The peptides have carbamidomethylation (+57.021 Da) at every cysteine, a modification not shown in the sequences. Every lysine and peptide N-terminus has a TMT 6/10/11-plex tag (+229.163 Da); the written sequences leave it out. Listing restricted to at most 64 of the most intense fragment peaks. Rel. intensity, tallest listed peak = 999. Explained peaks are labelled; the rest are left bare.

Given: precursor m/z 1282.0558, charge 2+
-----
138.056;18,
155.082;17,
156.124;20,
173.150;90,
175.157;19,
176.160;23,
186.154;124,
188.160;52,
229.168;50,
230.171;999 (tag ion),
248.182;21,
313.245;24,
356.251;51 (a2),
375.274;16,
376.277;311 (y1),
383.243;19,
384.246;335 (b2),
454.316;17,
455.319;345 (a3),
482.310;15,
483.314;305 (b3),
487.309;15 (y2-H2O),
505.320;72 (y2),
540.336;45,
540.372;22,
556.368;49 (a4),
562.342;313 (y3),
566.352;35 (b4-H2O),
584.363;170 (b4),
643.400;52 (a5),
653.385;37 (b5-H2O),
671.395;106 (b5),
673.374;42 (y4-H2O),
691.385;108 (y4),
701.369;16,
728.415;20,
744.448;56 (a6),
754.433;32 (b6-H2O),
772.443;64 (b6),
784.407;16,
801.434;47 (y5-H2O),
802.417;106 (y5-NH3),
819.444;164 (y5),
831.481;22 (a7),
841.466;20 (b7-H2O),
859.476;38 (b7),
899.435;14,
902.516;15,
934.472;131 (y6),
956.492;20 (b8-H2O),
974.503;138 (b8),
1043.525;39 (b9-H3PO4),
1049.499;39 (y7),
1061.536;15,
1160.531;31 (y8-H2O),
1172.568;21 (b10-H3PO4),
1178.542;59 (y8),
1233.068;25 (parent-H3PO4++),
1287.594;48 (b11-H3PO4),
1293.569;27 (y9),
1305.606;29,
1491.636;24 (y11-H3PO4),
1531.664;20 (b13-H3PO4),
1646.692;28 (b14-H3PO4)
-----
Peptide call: PGVTSTSDS(+79.97)EDEDDQEGEK
Reliability: very strong, 98%
Modified residues: phosphorylation on S9; Calculated mass: 2562.0900 Da; Share of listed intensity explained: 86%; Bonds covered: 16 of 18; Organism: Mus musculus; Observed mass: 2562.097 Da; Residues whose order the peaks leave open: P1-G2, S9-E10

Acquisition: This sample is of Mus musculus origin.